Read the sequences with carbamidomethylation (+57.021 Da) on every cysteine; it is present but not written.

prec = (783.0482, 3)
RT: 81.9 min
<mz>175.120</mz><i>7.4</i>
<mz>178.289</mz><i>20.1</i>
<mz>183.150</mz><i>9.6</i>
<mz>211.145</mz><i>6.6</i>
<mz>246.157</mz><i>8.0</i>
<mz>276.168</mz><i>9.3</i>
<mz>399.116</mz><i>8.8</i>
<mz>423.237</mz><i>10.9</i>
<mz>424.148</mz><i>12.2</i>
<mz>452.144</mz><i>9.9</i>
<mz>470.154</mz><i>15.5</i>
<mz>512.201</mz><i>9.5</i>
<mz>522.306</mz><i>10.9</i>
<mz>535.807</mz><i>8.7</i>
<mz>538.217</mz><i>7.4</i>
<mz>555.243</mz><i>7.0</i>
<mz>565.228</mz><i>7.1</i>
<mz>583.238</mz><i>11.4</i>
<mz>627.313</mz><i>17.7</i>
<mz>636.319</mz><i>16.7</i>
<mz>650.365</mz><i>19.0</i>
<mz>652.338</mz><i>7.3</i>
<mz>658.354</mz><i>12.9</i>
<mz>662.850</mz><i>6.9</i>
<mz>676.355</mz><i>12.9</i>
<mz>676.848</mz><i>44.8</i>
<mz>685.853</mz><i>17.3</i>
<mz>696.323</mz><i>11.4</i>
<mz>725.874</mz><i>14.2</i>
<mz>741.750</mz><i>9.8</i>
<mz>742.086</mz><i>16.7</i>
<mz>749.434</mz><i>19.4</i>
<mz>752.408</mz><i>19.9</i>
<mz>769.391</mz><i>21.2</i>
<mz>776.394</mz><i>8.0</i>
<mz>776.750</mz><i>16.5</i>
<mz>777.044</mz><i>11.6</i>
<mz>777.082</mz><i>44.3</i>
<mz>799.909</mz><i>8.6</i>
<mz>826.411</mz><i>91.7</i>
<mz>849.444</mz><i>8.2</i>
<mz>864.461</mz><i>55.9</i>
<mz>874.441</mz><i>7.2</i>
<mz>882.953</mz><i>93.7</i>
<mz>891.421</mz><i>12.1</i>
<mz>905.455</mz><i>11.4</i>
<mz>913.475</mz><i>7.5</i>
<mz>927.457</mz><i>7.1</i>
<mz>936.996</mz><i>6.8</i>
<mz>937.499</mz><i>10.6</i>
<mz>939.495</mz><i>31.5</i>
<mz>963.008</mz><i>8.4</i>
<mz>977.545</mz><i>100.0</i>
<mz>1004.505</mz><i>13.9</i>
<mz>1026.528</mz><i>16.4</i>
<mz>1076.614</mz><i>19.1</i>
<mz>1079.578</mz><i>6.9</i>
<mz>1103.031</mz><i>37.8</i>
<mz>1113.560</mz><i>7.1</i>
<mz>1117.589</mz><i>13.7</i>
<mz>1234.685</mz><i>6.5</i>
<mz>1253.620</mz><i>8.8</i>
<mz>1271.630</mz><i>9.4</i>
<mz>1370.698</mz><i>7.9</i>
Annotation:
175.120 → y1 +R
246.157 → y2 +A
776.394 → y7
891.421 → y8 +D
1004.505 → y9 +L
1117.589 → y10 +L
652.338 → y11^2+ +W
725.874 → y12^2+ +F
769.391 → y13^2+ +S
826.411 → y14^2+ +N
882.953 → y15^2+ +L
939.495 → y16^2+ +L
1103.031 → y19^2+ +N[Ammonia-loss]DD
470.154 → b5
583.238 → b6 +L
696.323 → b7 +L
874.441 → y15-17^2+
452.144 → b5-18
565.228 → b6-18
555.243 → a6
777.044 → p-18^3+
399.116 → int(AN[Ammonia-loss]DD)
Suggested sequence: AAN[Ammonia-loss]DDLLNSFWLLDSEKGEAR
Est. probability: 70%
Also possible: n/a
Measured neutral mass: 2346.123 Da

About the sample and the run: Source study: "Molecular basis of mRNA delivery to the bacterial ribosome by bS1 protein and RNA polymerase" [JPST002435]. The sample derives from Escherichia coli. Recorded for this sample: fraction: peptide SEC fraction 8. Protein cleavage by trypsin. Fragmentation by HCD; spectra measured on Orbitrap Fusion Lumos.